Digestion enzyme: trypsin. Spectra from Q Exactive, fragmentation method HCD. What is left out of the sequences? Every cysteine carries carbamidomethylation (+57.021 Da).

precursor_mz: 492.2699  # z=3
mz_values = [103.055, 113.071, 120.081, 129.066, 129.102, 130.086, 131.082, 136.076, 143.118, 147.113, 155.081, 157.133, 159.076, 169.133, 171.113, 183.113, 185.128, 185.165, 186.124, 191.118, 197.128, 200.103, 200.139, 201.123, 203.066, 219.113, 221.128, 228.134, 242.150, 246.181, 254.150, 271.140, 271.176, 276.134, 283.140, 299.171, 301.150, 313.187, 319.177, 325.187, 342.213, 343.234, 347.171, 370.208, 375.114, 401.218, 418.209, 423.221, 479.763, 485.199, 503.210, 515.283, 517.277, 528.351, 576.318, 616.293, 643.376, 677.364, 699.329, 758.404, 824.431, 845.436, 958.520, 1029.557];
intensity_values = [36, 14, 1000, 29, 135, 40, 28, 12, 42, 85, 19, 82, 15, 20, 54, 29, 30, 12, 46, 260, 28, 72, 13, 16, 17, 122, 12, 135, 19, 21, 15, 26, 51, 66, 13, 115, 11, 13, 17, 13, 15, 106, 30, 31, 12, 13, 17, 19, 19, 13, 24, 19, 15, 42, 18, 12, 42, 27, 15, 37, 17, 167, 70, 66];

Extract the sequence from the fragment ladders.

From precursor m/z 492.2699 and charge 3+, the neutral mass comes to 1473.788 Da.

y series read C-terminus first; origin at water plus a proton (19.018):
y1 147.113: +128.095 = K
y2 246.181: +99.068 = V
y3 343.234: +97.053 = P
y5 528.351: +185.117 = a gap, perhaps G + K
y6 643.376: +115.025 = D
y7 758.404: +115.028 = D
y8 845.436: +87.032 = S
y9 958.520: +113.084 = L/I
y10 1029.557: +71.037 = A
Gap from the last y ion to MH+: 445.24 = an unresolved gap

Starting from a proton (1.007), the b series reads from the N-terminus:
b2 219.113: +218.106 = a gap, perhaps A + F
b3 276.134: +57.021 = G
b4 347.171: +71.037 = A
b6 517.277: +170.106 = a gap, perhaps A + V, or G + L/I

Joining the ladders at b 347.171 and y 1029.557: 99.07 = V

These steps get as far as <218.106>GAVALSDD<185.117>PVK, leaving the gaps open. I and L are not distinguished.

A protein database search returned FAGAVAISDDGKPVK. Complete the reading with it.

Gap 218.106 -> FA (218.106)
Gap 185.117 -> GK (185.116)
Its calculated mass is 1473.783 Da, and the precursor gives 1473.788.

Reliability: 99%
Ions assigned: y1 147.113 | y2 246.181 | y3 343.234 | y5 528.351 | y6 643.376 | y7 758.404 | y8 845.436 | y8++ 423.221 | y9 958.520 | y9++ 479.763 | y10 1029.557 | y10++ 515.283 | b2 219.113 | b3 276.134 | b4 347.171 | b6 517.277 | y1-H2O 129.102 | y1-NH3 130.086 | y6-H2O++ 313.187 | a2 191.118 | a4 319.177 | int. AG 129.066 | int. AV-CO 143.118 | int. AI-CO 157.133 | int. PV-CO 169.133 | int. AV 171.113 | int. IS-H2O 183.113 | int. AI 185.128 | int. GK 186.124 | int. PV 197.128 | int. AGA 200.103 | int. IS 201.123 | int. SD 203.066 | int. GAV 228.134 | int. AVA 242.150 | int. AGAV 299.171 | int. DGK 301.150 | int. SDDG 375.114 | immonium F 120.081